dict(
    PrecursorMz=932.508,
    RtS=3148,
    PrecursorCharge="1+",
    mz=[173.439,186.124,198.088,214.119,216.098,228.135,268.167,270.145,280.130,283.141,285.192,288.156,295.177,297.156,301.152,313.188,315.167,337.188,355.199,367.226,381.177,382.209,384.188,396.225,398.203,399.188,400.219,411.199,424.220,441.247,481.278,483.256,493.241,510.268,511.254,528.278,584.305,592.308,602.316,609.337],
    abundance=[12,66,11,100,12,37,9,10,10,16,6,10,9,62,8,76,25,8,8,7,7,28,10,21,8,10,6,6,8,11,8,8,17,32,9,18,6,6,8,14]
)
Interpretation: NVVQSVTSV
ID confidence: firm
Close rivals: none in contention
Chemical formula: C39H69N11O15; Share of listed intensity explained: 68%; Protein's organism: Homo sapiens; Residues the ladder does not order: N1-V2, V6-V9
Fragment ions:
m/z 214.119: b2
m/z 313.188: b3
m/z 441.247: b4
m/z 528.278: b5
m/z 288.156: y3-H2O
m/z 602.316: y6-H2O
m/z 424.220: b4-NH3
m/z 510.268: b5-H2O
m/z 511.254: b5-NH3
m/z 609.337: b6-H2O
m/z 186.124: a2
m/z 285.192: a3
m/z 198.088: int QS-H2O
m/z 216.098: int QS
m/z 228.135: int VQ
m/z 297.156: int VQS-H2O
m/z 315.167: int VQS

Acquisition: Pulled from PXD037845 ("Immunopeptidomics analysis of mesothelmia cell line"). In terms of species, the sample is from Homo sapiens. Cryomilled cells lysed in IGEPAL buffer; HLA-I complexes captured with W6/32 antibody, eluted with 10% acetic acid, RP-HPLC fractionated into 48 fractions concatenated to 10; nanoLC C18 Orbitrap Fusion DDA, HCD, no enzyme. Protease: none. Acquired on Orbitrap Fusion.